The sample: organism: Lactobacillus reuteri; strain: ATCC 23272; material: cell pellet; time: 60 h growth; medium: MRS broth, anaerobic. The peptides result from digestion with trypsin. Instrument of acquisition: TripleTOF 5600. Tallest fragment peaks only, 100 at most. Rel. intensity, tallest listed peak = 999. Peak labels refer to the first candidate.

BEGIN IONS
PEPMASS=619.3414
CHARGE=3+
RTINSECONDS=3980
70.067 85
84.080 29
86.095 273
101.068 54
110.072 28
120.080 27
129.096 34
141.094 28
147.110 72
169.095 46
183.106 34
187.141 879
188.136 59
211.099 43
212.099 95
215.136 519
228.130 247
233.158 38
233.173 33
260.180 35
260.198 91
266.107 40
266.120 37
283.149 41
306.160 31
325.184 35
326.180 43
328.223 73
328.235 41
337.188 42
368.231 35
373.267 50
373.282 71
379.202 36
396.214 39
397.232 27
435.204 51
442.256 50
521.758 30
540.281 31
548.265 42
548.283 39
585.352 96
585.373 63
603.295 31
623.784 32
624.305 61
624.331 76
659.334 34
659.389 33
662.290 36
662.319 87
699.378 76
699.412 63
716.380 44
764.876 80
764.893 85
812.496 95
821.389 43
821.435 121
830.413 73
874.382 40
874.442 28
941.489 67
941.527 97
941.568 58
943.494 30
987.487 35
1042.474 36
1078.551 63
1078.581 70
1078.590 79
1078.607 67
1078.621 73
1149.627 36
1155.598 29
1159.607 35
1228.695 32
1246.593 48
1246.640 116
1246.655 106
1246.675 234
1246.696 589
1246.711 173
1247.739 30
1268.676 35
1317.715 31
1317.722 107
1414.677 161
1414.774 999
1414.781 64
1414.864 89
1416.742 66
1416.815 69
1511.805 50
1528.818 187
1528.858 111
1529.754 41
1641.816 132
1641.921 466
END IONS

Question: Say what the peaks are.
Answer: immonium P = 70.067, immonium K-NH3 = 84.080, immonium L/I = 86.095, immonium H = 110.072, y1 = 147.110, internal PA = 169.095, y3^2 = 187.141, internal NP = 212.099, b2 = 215.136, internal LN = 228.130, y2 = 260.198, internal PAH = 306.160, internal LNP = 325.184, b3 = 328.223, internal PAPA = 337.188, y3 = 373.282, internal PAHE = 435.204, b4 = 442.256, internal PAHEI = 548.283, y5 = 585.352, internal PAPAHE = 603.295, internal PAHEIN = 662.319, y13-NH3^2 = 699.378, y6 = 699.412, y14^2 = 764.893, y7 = 812.496, y15^2 = 821.435, y8 = 941.527, y9 = 1078.590, y10 = 1149.627, y11-H2O = 1228.695, y11 = 1246.675, y12 = 1317.715, y13 = 1414.774, y14-NH3 = 1511.805, y14 = 1528.818, y15 = 1641.921

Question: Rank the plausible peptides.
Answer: {"TILNPAPAHEINPDLLK": 0.99}

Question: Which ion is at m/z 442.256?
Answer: The identity of the m/z 442.256 peak is b4: the first 4 residues (TILN), charge 1+.